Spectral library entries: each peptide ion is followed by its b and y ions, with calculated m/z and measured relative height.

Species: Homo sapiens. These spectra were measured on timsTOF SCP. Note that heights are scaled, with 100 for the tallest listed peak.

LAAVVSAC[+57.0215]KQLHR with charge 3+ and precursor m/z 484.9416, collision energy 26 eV
256.1656 / 23 b3
312.1779 / 23 y2
355.2340 / 25 b4
421.2267 / 100 y6(2+)
425.2619 / 5 y3
456.7452 / 36 y7(2+)
500.2613 / 44 y8(2+)
549.7955 / 36 y9(2+)
553.3205 / 63 y4
599.3297 / 24 y10(2+)
634.8483 / 68 y11(2+)
670.3668 / 18 y12(2+)
681.4155 / 9 y5
841.4461 / 39 y6
912.4832 / 11 y7
999.5153 / 43 y8
1098.5836 / 10 y9
1197.6521 / 18 y10

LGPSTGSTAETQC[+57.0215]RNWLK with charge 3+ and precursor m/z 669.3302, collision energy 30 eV
260.1969 / 56 y2
446.2762 / 44 y3
456.2453 / 48 b5
560.3191 / 43 y4
617.8035 / 64 y9(2+)
703.8459 / 59 y11(2+)
716.4202 / 7 y5
747.3619 / 13 y12(2+)
775.8726 / 56 y13(2+)
826.3965 / 100 y14(2+)
869.9125 / 17 y15(2+)
918.4389 / 20 y16(2+)
946.9496 / 29 y17(2+)

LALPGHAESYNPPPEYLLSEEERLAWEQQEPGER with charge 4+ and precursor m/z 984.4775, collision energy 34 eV
458.2358 / 73 y4
486.7227 / 82 y8(2+)
577.2855 / 100 b11(2+)
587.2784 / 47 y5
625.8118 / 68 b12(2+)
660.3828 / 10 b7
674.3383 / 77 b13(2+)
789.4254 / 67 b8
814.3948 / 55 y13(2+)
876.4574 / 24 b9
878.9161 / 57 y14(2+)
943.4374 / 56 y15(2+)
986.9534 / 27 y16(2+)
1039.5208 / 62 b10
1043.4955 / 57 y17(2+)
1153.5636 / 10 b11
1154.5602 / 53 b21(2+)
1181.5691 / 40 y19(2+)
1250.6165 / 26 b12